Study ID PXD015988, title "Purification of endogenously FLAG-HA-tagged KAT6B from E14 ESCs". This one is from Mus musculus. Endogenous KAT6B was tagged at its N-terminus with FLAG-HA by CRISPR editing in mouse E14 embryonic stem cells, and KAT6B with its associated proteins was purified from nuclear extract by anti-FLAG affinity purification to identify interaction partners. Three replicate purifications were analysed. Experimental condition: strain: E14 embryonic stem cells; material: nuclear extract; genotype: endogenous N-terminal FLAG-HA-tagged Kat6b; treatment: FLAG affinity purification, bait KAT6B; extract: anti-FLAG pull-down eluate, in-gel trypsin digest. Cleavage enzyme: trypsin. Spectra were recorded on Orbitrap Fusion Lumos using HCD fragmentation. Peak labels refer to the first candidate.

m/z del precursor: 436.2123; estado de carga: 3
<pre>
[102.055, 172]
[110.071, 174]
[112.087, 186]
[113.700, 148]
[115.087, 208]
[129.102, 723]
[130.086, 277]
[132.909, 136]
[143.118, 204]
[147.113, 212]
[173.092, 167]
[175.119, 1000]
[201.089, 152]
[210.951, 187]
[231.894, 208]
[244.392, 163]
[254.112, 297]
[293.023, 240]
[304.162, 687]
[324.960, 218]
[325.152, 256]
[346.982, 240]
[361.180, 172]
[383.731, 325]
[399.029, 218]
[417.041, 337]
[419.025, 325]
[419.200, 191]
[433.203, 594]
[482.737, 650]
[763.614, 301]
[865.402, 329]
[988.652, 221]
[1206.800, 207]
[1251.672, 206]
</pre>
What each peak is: 175.119 y1, 304.162 y2, 361.180 y6^2+, 865.402 y8, 433.203 y8^2+, 482.737 y9^2+, 201.089 b2, 254.112 b3-H2O, 325.152 b4-H2O, 102.055 a1, 173.092 a2, 112.087 Imm-R-NH3
Proposed peptides:
1) EAAAVGSSSKDER (confidence 0.99)
Share of listed intensity explained: 45%
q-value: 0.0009
Observed mass: 1305.615 Da